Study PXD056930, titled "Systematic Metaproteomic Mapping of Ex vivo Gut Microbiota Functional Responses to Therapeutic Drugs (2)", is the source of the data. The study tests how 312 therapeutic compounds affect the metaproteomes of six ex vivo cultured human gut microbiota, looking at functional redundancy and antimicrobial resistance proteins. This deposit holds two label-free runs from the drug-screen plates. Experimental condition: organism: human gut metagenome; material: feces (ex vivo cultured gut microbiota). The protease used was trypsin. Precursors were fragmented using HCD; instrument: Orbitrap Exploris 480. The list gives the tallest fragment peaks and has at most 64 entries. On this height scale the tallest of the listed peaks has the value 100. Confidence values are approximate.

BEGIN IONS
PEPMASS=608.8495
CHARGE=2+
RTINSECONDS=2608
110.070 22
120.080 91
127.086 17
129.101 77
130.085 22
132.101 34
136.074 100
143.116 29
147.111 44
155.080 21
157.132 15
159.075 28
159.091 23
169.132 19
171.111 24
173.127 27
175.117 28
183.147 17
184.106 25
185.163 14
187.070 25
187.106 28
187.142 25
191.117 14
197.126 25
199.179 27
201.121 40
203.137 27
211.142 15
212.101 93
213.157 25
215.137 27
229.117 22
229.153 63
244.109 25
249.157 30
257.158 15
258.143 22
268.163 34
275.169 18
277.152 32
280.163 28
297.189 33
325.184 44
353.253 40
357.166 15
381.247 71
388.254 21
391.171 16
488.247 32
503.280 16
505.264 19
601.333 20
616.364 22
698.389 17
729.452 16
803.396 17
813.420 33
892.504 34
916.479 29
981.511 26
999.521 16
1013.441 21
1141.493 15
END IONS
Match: PLNYLIDQLK
Reliability: leaning, 80%
Not ruled out: PLNYLIDLQK (doubtful, 20%)
The order of two neighbouring residues is in doubt.
Measured neutral mass: 1215.684 Da
Fragment assignments, taking the likeliest candidate:
mz,ion
147.111,y1
388.254,y3
503.280,y4
616.364,y5
729.452,y6
892.504,y7
211.142,b2
325.184,b3
488.247,b4
601.333,b5
129.101,y1-H2O
130.085,y1-NH3
183.147,a2
297.189,a3
505.264,int. YLID
136.074,immonium Y